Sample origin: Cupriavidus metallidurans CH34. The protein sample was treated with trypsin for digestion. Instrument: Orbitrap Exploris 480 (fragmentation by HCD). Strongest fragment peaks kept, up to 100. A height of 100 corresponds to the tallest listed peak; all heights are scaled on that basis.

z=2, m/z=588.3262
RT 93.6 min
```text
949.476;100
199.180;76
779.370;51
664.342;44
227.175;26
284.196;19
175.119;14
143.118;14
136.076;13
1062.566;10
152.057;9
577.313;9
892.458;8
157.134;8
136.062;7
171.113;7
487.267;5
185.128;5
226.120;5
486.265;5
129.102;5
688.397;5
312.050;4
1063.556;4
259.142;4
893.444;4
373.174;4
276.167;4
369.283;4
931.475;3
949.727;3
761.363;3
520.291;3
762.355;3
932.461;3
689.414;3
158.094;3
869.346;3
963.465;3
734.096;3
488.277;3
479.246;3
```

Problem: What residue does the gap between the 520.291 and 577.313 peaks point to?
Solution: The distance between the peaks is 57.022, which fits the residue mass of glycine (G), 57.021.

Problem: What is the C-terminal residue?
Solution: Arginine, written R.

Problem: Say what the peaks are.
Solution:
143.118: int LG-CO
158.094: y1-NH3
171.113: int LG
175.119: y1
199.180: a2
227.175: b2
259.142: y2-NH3
276.167: y2
284.196: b3
373.174: int GIDS
520.291: y4
577.313: y5
664.342: y6
761.363: y7-H2O
779.370: y7
892.458: y8
931.475: y9-H2O
949.476: y9
1062.566: y10

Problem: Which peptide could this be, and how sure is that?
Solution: LLGIDSGLMTR
Est. probability: 99%
Competing matches: -

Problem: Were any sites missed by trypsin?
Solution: None present.